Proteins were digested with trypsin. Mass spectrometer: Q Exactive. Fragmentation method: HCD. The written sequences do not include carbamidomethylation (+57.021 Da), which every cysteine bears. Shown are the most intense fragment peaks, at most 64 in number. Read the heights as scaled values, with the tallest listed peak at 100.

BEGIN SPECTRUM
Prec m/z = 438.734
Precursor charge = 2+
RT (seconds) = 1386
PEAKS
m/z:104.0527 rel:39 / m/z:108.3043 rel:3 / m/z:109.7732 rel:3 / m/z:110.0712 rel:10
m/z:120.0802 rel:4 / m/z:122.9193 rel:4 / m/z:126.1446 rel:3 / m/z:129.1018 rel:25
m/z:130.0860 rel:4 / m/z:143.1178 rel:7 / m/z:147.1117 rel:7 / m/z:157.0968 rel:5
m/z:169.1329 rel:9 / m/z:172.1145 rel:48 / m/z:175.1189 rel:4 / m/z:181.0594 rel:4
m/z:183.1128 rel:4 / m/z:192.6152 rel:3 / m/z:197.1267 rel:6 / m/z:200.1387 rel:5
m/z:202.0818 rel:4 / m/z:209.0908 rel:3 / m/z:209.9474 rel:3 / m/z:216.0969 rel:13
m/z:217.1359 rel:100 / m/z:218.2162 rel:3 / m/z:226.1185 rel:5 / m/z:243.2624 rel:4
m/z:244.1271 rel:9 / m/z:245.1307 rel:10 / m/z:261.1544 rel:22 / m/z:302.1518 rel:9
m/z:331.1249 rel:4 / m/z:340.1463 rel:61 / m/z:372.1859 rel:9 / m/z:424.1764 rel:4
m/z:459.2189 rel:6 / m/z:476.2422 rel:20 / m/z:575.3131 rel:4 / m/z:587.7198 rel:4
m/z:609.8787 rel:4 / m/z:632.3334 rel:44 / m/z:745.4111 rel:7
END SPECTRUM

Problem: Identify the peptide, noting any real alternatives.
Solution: MLGVSQNK
Reliability: high, 99%

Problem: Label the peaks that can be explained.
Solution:
104.0527  imm. M
129.1018  y1-H2O
130.0860  y1-NH3
147.1117  y1
157.0968  int(GV)
216.0969  int(SQ)
217.1359  a2
244.1271  y2-NH3
245.1307  b2
261.1544  y2
302.1518  b3
372.1859  y3-NH3
459.2189  y4-NH3
476.2422  y4
575.3131  y5
632.3334  y6
745.4111  y7

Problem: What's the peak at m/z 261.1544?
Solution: The annotation at m/z 261.1544 is y2, which stands for the last 2 residues (NK), charge 1+.

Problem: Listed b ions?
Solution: b2 and b3.